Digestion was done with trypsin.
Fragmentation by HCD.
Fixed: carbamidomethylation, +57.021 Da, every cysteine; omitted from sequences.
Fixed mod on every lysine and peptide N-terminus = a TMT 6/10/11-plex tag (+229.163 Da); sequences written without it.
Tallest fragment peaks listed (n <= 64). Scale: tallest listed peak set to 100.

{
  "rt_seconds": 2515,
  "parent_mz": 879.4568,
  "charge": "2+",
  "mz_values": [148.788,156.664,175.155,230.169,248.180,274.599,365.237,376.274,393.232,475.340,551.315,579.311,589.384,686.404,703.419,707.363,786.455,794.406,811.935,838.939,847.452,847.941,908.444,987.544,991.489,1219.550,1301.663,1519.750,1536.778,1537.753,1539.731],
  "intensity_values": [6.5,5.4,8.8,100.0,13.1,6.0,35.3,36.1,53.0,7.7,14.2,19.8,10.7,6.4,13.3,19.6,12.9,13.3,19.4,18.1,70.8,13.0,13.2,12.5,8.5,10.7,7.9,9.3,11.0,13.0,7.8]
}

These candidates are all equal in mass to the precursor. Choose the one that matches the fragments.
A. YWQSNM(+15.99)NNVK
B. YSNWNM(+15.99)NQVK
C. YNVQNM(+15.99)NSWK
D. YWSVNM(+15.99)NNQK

Answer: A

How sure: firm
Fragment annotation: 376.274 y1, 475.340 y2, 589.384 y3, 703.419 y4, 393.232 b1, 579.311 b2, 707.363 b3, 794.406 b4, 908.444 b5, 686.404 y4-NH3, 987.544 y7-CH4SO, 365.237 a1, 551.315 a2, 847.452 precursor-CH4SO(2+), 230.169 cleaved tag